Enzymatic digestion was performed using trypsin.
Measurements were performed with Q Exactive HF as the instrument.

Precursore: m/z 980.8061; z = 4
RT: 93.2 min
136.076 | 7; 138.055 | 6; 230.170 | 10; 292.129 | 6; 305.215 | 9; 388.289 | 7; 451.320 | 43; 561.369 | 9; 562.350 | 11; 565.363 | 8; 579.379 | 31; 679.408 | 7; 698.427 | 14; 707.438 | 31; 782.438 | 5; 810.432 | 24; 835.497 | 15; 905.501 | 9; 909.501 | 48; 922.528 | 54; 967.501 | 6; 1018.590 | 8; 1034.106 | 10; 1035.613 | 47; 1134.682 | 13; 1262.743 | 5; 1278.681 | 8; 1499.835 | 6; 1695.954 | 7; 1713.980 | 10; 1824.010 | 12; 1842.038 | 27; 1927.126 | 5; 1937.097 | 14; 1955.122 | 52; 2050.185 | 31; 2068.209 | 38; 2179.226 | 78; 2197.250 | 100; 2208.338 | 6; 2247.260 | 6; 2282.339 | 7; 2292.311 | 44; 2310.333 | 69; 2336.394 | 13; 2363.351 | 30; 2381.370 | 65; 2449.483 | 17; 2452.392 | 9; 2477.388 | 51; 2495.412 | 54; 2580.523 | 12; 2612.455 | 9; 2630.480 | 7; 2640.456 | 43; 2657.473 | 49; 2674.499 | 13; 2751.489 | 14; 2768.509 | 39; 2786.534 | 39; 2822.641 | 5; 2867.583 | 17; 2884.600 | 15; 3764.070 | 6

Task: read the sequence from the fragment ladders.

Neutral mass 3919.195 Da (precursor m/z 980.8061, 4+).

The y ladder begins at 19.018 (water plus a proton) and is read from the C-terminus:
y1 451.320: +432.302 = K(+304.21)
y2 579.379: +128.059 = Q
y3 707.438: +128.059 = Q
y4 835.497: +128.059 = Q
y5 922.528: +87.031 = S
y6 1035.613: +113.085 = L/I
y7 1134.682: +99.069 = V
y8 1262.743: +128.061 = Q
From the end of the y ladder to the whole peptide (MH+): 2657.46 = an open gap

b ions, from the N-terminus, starting at a proton (1.007):
b2 561.369: +560.362 = a gap that could be K(+304.21) + Q
b3 698.427: +137.058 = H
b ion 1713.980: +1015.553 = an open gap
b ion 1842.038: +128.058 = Q
b ion 1955.122: +113.084 = L/I
b ion 2068.209: +113.087 = L/I
b ion 2197.250: +129.041 = E
b ion 2310.333: +113.083 = L/I
b ion 2381.370: +71.037 = A
b ion 2495.412: +114.042 = N
b ion 2786.534: +291.122 = a gap that could be Q + Y

Across the two ladders, b 2495.412 to the complement of y 1262.743: 163.05 = Y

So far the sequence reads <gap 560.362>H<gap 1015.553>QLLELANYQVLSQQQK[TMTpro], with masses in place of the unread parts. I and L are not distinguished.

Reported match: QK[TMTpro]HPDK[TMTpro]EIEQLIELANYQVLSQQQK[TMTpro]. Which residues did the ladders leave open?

QK[TMTpro] accounts for the 560.362 gap (calc. 560.361).
PDK[TMTpro]EIE accounts for the 1015.553 gap (calc. 1015.551).
Its calculated mass is 3919.199 Da, and the precursor gives 3919.195.

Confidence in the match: 98%
Ions assigned:
* 136.076 = imm Y
* 292.129 = internal-YQ
* 305.215 = tag ion
* 451.320 = y1
* 561.369 = b2
* 562.350 = y2-NH3
* 579.379 = y2
* 698.427 = b3
* 707.438 = y3
* 835.497 = y4
* 905.501 = y5-NH3
* 922.528 = y5
* 1018.590 = y6-NH3
* 1035.613 = y6
* 1134.682 = y7
* 1262.743 = y8
* 1499.835 = b20++
* 1695.954 = b9-H2O
* 1713.980 = b9
* 1842.038 = b10
* 1927.126 = a11
* 1937.097 = b11-H2O
* 1955.122 = b11
* 2050.185 = b12-H2O
* 2068.209 = b12
* 2179.226 = b13-H2O
* 2197.250 = b13
* 2282.339 = a14
* 2292.311 = b14-H2O
* 2310.333 = b14
* 2363.351 = b15-H2O
* 2381.370 = b15
* 2477.388 = b16-H2O
* 2495.412 = b16
* 2640.456 = b17-H2O
* 2768.509 = b18-H2O
* 2786.534 = b18
* 2867.583 = b19-H2O